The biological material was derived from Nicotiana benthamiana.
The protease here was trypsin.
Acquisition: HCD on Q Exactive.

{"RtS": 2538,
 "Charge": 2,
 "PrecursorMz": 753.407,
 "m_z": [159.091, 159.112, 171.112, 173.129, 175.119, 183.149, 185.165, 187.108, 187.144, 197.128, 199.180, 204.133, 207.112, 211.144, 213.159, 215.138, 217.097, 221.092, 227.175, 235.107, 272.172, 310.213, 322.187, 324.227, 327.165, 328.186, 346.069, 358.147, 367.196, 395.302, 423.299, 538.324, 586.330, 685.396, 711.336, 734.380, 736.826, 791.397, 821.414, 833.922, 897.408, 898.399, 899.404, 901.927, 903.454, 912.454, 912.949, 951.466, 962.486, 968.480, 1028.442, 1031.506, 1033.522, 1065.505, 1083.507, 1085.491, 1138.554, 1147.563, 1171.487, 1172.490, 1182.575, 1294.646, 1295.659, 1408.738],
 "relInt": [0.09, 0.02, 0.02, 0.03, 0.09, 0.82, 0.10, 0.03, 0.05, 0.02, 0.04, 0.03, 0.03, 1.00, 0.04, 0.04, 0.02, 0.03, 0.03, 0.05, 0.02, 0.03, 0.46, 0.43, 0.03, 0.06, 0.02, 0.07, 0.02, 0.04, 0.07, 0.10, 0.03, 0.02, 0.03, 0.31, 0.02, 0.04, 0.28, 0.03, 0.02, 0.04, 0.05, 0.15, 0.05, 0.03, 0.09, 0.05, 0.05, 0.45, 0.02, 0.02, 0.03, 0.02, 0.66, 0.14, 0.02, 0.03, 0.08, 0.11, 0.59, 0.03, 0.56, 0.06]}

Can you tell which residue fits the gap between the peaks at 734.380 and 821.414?
The distance between the peaks is 87.034, which fits the residue mass of serine (S), 87.032.

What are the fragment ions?
mz,ion
175.119,y1 +R
322.187,y2 +F
734.380,y6
821.414,y7 +S
968.480,y8 +F
1083.507,y9 +D
1182.575,y10 +V
1295.659,y11 +I
1408.738,y12 +I
211.144,b2 +PI
324.227,b3 +I
423.299,b4 +V
538.324,b5 +D
685.396,b6 +F
1065.505,y9-H2O
183.149,a2
395.302,a4
185.165,internal IV-CO
197.128,internal PV
199.180,internal II-CO
207.112,internal FS-CO
213.159,internal IV
217.097,internal FS-H2O
227.175,internal II
235.107,internal FS
328.186,internal IVD

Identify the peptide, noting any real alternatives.
- PIIVDFSPVTDFR 99%

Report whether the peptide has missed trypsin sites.
It has none.